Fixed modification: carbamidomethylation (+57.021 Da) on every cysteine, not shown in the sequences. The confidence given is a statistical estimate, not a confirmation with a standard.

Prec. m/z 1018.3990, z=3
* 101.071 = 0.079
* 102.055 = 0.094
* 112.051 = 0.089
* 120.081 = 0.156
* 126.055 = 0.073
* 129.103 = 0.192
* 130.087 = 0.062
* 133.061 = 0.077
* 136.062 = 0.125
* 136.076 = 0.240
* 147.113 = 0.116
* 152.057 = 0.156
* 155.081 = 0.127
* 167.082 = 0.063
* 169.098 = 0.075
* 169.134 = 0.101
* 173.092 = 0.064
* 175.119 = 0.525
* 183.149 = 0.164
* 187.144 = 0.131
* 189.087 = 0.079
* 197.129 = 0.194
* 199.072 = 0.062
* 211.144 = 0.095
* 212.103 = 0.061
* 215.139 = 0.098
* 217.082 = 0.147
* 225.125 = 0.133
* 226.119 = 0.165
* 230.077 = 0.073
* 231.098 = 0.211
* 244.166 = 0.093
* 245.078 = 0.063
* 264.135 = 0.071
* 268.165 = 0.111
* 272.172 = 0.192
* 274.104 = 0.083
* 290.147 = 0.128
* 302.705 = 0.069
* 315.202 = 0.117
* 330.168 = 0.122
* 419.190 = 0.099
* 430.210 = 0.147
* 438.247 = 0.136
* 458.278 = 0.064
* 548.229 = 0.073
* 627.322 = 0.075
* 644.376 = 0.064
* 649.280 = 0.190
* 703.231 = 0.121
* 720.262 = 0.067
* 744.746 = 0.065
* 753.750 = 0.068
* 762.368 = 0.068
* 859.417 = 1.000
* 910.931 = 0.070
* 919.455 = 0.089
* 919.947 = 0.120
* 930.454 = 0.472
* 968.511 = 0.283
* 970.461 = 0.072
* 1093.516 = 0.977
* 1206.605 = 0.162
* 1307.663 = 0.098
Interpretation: SEGSTEES(ph)EDDEDGGAATIYAPITEEDR
Conf.: uncertain
Runners-up: SEGS(ph)TEESEDDEDGGAATIYAPITEEDR - outside chance; SEGST(ph)EESEDDEDGGAATIYAPITEEDR - outside chance
Protein match: Translation repressor/antiviral protein Ski3 (NCU09438, Q7S1X7) | Protein's organism: Neurospora crassa
Annotation under the best match:
102.055: immonium E
136.076: immonium Y
155.081: int(AT-H2O)
169.098: int(AP)
173.092: int(AT)
175.119: y1
183.149: int(PI-CO)
187.144: int(TI-CO)
189.087: a2
197.129: int(TI-H2O)
199.072: b2-H2O
211.144: int(PI)
215.139: int(TI)
217.082: b2
230.077: int(DGG)
231.098: int(TE)
245.078: int(ED)
274.104: b3
290.147: y2
419.190: y3
430.210: y7++
548.229: y4
649.280: y5
720.262: b7
762.368: y6
859.417: y7
930.454: y8
1093.516: y9
1206.605: y10
1307.663: y11

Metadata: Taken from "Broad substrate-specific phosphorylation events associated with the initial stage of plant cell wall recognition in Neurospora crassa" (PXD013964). The analysed material came from Neurospora crassa. Sample details: strain: FGSC 2489; genotype: wild type; medium: Vogel's salts, pre-grown on 2% sucrose; treatment: D-xylose; dose: 2 mM; time: 2 minute; extract: IMAC phosphopeptide enrichment. Digestion was done with trypsin. Tandem mass spectra were obtained on Q Exactive.